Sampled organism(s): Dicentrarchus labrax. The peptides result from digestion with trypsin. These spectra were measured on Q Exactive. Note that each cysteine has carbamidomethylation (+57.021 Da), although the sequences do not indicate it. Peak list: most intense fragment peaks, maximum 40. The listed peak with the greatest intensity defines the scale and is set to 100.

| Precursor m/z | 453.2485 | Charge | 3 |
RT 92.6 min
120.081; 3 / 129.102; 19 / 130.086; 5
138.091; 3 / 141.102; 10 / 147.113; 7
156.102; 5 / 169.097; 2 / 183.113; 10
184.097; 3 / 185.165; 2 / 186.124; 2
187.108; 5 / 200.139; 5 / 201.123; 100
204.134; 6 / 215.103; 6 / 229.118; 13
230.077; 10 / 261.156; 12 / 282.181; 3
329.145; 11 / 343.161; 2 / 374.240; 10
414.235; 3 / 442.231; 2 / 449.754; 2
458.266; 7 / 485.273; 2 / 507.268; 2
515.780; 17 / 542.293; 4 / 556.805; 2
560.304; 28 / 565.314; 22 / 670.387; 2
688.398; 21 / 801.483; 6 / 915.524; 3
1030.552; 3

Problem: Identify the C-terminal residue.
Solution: Lysine (K).

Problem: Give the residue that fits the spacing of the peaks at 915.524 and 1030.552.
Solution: Gap: 115.028 | Match: aspartate (D) | Residue mass: 115.027

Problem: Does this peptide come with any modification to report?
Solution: No.

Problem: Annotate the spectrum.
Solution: 147.113 y1 | 204.134 y2 | 261.156 y3 | 374.240 y4 | 560.304 y6 | 688.398 y7 | 801.483 y8 | 915.524 y9 | 458.266 y9++ | 1030.552 y10 | 515.780 y10++ | 565.314 y11++ | 229.118 b2 | 129.102 y1-H2O | 130.086 y1-NH3 | 186.124 y2-H2O | 187.108 y2-NH3 | 485.273 y5-H2O | 542.293 y6-H2O | 670.387 y7-H2O | 449.754 y9-NH3++ | 507.268 y10-NH3++ | 556.805 y11-NH3++ | 201.123 a2 | 215.103 int. VD | 230.077 int. DN | 329.145 int. VDN | 343.161 int. DNL | 442.231 int. LVDN

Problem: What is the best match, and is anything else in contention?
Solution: DLVDNLKGELGGK - 0.99